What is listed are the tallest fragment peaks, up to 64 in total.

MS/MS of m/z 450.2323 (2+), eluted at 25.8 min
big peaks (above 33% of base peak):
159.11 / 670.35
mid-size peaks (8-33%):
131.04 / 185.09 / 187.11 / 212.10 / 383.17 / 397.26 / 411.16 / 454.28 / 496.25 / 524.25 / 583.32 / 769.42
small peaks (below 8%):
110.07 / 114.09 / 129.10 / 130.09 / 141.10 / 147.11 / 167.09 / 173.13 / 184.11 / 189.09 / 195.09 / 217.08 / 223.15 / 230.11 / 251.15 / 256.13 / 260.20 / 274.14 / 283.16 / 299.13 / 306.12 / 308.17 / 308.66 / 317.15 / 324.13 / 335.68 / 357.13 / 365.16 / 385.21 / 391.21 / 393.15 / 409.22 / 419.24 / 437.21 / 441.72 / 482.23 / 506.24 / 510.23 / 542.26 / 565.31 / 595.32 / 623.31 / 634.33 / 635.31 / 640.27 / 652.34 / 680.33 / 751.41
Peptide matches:
1. [+43.0058]-SVSEGHLK - 99%
Formula: C37H62N12O14 | Calculated mass: 898.4508 Da | Error: -0.9 ppm | Explained intensity: 78% | Backbone bonds with an ion: 7 of 7 | From protein: Glial fibrillary acidic protein (GFAP, P14136) | Taxon: Homo sapiens | Precursor neutral mass: 898.450 Da
Marked peaks:
m/z 147.11: y1
m/z 260.20: y2
m/z 397.26: y3
m/z 454.28: y4
m/z 583.32: y5
m/z 670.35: y6
m/z 335.68: y6^2
m/z 769.42: y7
m/z 385.21: y7^2
m/z 131.04: b1
m/z 230.11: b2
m/z 317.15: b3
m/z 640.27: b6
m/z 129.10: y1-H2O
m/z 130.09: y1-NH3
m/z 565.31: y5-H2O
m/z 283.16: y5-H2O^2
m/z 652.34: y6-H2O
m/z 751.41: y7-H2O
m/z 212.10: b2-H2O
m/z 299.13: b3-H2O
m/z 441.72: precursor-NH3^2
m/z 159.11: int. VS-CO
m/z 167.09: int. GH-CO
m/z 187.11: int. VS
m/z 189.09: int. SE-CO
m/z 195.09: int. GH
m/z 217.08: int. SE
m/z 223.15: int. HL-CO
m/z 251.15: int. HL
m/z 306.12: int. EGH-H2O
m/z 308.17: int. GHL
m/z 324.13: int. EGH
m/z 411.16: int. SEGH
m/z 437.21: int. EGHL
m/z 110.07: imm H

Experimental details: The biological material was derived from Homo sapiens. Recorded for this sample: clinical group: histologically normal; time: adult; material: spinal cord; extract: basic reversed-phase peptide fractionation; method: basic reversed-phase fractionation, LTQ Orbitrap Elite; fraction: 14. Digest: trypsin. The fragmentation method was HCD.